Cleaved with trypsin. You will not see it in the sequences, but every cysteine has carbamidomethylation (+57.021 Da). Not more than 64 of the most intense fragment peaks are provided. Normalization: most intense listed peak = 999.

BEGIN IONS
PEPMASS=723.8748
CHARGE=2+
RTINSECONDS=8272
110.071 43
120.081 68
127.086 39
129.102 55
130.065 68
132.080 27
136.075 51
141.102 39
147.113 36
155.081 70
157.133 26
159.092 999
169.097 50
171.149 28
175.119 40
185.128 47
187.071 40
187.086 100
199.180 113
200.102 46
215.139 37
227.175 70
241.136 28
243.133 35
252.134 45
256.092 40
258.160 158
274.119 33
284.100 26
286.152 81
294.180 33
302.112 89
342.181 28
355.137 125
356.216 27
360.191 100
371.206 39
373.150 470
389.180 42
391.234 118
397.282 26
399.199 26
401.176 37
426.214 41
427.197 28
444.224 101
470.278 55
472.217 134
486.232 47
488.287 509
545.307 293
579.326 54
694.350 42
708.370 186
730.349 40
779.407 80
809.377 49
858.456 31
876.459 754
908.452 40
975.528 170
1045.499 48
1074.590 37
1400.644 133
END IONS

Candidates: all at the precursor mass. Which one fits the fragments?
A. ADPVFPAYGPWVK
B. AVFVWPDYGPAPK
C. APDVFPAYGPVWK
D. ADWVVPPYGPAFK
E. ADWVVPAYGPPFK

ADWVVPAYGPPFK, labeled E. Looking at matched b and y ions, we get 2 for A, 1 for B, 2 for C, 9 for D and 13 for E.

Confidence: firm
Fragment annotation:
ion	m/z
imm. F	120.081
int GP-CO	127.086
y1-H2O	129.102
imm. Y	136.075
int PA-CO	141.102
y1	147.113
int GP	155.081
imm. W	159.092
int PA	169.097
b2	187.071
int GPP	252.134
int WV-CO	258.160
int DW-CO	274.119
int WV	286.152
y2	294.180
int DW	302.112
int PPF	342.181
b3-H2O	355.137
b3	373.150
int PAYG	389.180
y3	391.234
int GPPF	399.199
a4	444.224
y4-H2O	470.278
b4	472.217
int PAYGP	486.232
y4	488.287
y5	545.307
y6	708.370
y7	779.407
y8	876.459
y9	975.528
y10	1074.590
Likely co-fragmented peptide: LLELAQVPEEHVDDFASVR/3 at m/z 723.04, with y1 175.119, b2 227.175, b3 356.216, y5 579.326, y6 694.350, y7 809.377, y9 1045.499, y12 1400.644